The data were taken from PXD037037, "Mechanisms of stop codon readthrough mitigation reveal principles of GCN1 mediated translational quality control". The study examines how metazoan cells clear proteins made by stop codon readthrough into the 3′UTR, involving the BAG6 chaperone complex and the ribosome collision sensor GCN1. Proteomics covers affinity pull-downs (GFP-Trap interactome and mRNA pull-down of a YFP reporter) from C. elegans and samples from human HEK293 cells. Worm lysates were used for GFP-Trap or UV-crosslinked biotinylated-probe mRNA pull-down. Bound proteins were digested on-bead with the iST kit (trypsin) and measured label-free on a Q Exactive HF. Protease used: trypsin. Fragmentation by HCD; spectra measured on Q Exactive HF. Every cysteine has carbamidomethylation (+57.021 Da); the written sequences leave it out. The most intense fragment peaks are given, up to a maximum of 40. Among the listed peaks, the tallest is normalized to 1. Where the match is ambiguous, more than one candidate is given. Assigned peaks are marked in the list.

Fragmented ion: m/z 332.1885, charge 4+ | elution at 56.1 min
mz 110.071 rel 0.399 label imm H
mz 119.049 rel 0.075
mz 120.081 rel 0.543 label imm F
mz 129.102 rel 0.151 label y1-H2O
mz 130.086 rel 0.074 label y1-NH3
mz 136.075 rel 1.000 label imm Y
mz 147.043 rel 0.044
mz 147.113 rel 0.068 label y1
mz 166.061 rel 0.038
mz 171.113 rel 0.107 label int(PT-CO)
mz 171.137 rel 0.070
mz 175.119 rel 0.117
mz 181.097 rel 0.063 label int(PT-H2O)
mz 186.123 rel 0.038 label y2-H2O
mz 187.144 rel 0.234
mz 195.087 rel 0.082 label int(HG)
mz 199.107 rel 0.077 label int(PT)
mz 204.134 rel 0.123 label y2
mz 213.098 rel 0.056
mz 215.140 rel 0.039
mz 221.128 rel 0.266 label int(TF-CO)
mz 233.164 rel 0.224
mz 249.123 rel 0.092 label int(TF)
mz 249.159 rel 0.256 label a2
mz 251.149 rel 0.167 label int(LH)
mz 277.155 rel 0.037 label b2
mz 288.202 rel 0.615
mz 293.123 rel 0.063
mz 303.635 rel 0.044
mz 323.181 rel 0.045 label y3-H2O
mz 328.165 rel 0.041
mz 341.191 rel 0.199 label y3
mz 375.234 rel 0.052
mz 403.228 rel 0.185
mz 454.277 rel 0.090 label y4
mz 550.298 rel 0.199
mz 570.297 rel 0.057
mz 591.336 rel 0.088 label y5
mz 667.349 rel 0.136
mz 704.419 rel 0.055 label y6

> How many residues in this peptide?
Residues: 11.

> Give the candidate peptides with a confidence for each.
IYPTFLHLHGK
Confidence: 0.99

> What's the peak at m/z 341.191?
Ion: y3. m/z: 341.191. Corresponds to the last 3 residues (HGK), charge 1+.